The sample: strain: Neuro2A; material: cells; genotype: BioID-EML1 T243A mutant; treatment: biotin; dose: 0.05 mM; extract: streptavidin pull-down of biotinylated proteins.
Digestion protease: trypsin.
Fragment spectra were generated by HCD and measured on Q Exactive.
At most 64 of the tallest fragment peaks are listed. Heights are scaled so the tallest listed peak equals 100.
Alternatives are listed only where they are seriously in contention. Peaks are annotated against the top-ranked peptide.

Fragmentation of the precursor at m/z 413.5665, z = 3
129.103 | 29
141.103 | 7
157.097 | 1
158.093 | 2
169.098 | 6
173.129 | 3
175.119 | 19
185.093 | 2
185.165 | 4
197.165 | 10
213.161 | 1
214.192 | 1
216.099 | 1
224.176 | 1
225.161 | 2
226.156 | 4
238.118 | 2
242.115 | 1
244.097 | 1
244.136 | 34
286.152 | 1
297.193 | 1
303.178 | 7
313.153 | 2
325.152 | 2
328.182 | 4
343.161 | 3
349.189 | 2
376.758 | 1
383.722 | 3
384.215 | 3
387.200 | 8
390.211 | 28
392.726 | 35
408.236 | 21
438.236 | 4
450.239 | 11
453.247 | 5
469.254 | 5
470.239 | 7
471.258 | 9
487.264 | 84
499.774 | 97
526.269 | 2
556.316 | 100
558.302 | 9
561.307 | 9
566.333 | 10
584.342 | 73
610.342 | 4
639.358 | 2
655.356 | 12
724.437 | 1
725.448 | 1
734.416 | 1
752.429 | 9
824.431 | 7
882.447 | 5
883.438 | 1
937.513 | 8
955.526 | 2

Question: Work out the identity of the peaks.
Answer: y(1) +R = 175.119; y(3) +GA = 303.178; y(4) +S = 390.211; y(5) +P = 487.264; y(5)++ = 244.136; y(6) +A = 558.302; y(7) +P = 655.356; y(7)++ = 328.182; b(2) +KP = 226.156; b(3)++ +S = 157.097; b(5) +AS = 471.258; b(6) +L = 584.342; b(8) +PA = 752.429; y(1)-NH3 = 158.093; y(3)-NH3 = 286.152; y(5)-H2O = 469.254; y(5)-NH3 = 470.239; b(5)-H2O = 453.247; b(6)-H2O = 566.333; b(8)-H2O = 734.416; a(8) = 724.437; internal PA-CO = 141.103; internal PA = 169.098; internal PS = 185.093; internal SGA = 216.099; internal PSG = 242.115; internal APSG = 313.153; internal PSAS = 343.161

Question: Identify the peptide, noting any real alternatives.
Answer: KPSASLPAPSGAR 99%

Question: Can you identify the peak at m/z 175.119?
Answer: m/z 175.119 is y(1): the last residue (R), charge 1+.

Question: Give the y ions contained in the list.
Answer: y1, y3, y4, y5, y6 and y7.

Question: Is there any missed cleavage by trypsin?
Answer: The peptide contains none.

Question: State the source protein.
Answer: Echinoderm microtubule-associated protein-like 1 (Eml1, Q05BC3), residues 106 to 118.